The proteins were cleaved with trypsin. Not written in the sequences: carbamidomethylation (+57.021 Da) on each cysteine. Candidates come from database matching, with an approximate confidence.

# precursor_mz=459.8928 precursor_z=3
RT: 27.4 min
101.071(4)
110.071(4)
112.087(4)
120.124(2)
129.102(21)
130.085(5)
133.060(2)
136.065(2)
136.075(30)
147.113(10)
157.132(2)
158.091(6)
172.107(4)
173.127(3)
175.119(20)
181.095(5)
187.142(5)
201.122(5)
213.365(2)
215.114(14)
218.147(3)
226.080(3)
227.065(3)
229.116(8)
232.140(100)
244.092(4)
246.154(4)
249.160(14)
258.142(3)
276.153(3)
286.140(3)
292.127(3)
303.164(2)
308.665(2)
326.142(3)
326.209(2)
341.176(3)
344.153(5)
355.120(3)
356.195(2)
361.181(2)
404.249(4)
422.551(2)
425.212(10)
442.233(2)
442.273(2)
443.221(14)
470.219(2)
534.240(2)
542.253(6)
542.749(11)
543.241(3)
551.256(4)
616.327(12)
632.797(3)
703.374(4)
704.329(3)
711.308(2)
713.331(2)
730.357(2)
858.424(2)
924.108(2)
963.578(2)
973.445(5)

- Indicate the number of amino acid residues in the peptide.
  It has 11 residues.

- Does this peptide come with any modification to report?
  No, none.

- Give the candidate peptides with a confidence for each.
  {"LYQDQNPDKEK": 0.99}

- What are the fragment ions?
  immonium Q = 101.07 | y1-H2O = 129.10 | y1-NH3 = 130.09 | immonium Y = 136.08 | y1 = 147.11 | a2 = 249.16 | y2-H2O = 258.14 | y2 = 276.15 | y5++ = 308.67 | int(PDK) = 341.18 | y3 = 404.25 | int(PDKE) = 470.22 | y9-H2O++ = 542.25 | b9-H2O++ = 542.75 | b9-NH3++ = 543.24 | y9++ = 551.26 | y5 = 616.33 | y10++ = 632.80 | y6-NH3 = 713.33 | y6 = 730.36 | y7 = 858.42 | y8 = 973.45

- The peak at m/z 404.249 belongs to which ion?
  The peak at m/z 404.249 is assigned to y3, which represents the last 3 residues (KEK), charge 1+.